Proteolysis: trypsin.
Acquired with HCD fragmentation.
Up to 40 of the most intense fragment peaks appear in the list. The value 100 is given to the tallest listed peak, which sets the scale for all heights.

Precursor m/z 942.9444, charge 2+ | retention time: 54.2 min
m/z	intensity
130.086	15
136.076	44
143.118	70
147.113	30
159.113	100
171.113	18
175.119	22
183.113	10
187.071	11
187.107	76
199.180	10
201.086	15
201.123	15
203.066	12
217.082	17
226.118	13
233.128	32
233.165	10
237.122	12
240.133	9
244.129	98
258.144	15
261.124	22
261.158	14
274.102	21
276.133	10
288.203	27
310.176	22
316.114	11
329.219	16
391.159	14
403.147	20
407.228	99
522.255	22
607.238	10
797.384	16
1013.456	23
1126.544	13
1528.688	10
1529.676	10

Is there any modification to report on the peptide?
No reportable modification.

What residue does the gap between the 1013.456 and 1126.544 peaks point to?
The interval measures 113.088 and matches leucine or isoleucine (L/I), residue mass 113.084.

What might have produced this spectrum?
SVGISDAEISEFQDPYK
Confidence: very strong, 99%

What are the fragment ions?
mz,ion
130.086,y1-NH3
136.076,immonium Y
143.118,internal GI-CO
147.113,y1
159.113,a2
171.113,internal GI
183.113,internal IS-H2O
187.071,internal DA
187.107,b2
201.086,internal AE
201.123,internal IS
203.066,internal SD
217.082,internal SE
226.118,b3-H2O
233.128,internal PY-CO
240.133,internal GIS-H2O
244.129,b3
258.144,internal GIS
261.124,internal PY
274.102,internal SDA
276.133,internal FQ
310.176,y2
316.114,internal DAE
391.159,internal FQD
403.147,internal SDAE
407.228,y3
522.255,y4
797.384,y6
1013.456,y8
1126.544,y9
1528.688,y13

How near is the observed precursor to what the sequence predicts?
A theoretical m/z of 942.9467 puts the error at -2.5 ppm.

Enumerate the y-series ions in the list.
y1, y2, y3, y4, y6, y8, y9 and y13.